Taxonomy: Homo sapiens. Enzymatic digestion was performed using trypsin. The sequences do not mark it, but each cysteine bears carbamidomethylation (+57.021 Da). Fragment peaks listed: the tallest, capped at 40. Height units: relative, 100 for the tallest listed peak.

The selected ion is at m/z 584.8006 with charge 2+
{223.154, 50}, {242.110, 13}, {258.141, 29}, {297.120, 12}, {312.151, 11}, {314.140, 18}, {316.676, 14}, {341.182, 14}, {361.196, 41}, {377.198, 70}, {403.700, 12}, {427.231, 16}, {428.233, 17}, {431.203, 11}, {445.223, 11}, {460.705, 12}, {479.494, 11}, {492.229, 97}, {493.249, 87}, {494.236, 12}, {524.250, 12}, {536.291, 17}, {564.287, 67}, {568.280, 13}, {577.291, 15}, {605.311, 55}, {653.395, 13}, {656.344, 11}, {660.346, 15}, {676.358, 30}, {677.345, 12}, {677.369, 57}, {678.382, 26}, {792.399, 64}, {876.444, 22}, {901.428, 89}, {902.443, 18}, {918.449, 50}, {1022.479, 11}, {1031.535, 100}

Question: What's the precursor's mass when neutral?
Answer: It is 1167.587 Da, since (m/z − 1.00728) × 2 gives that value.

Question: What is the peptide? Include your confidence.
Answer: HIQNAIDTEK
Match probability: 99%

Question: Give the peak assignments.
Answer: y3 (377.198), y4 (492.229), y5 (605.311), y6 (676.358), y8 (918.449), y9 (1031.535), b4 (493.249), b5 (564.287), b6 (677.369), b7 (792.399), b9 (1022.479), y2-H2O (258.141), y8-NH3 (901.428), b3-H2O (361.196), b6-NH3 (660.346), a2 (223.154), a5 (536.291), int IQNA (427.231)

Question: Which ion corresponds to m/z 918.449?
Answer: For m/z 918.449, the assignment is y8: the last 8 residues (QNAIDTEK), charge 1+.

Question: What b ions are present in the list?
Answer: b4, b5, b6, b7 and b9.

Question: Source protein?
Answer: ATP synthase peripheral stalk subunit b, mitochondrial (ATP5PB, P24539), residues 145 to 154.

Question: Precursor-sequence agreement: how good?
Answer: The calculated m/z comes out at 584.8015, for an error of -1.5 ppm.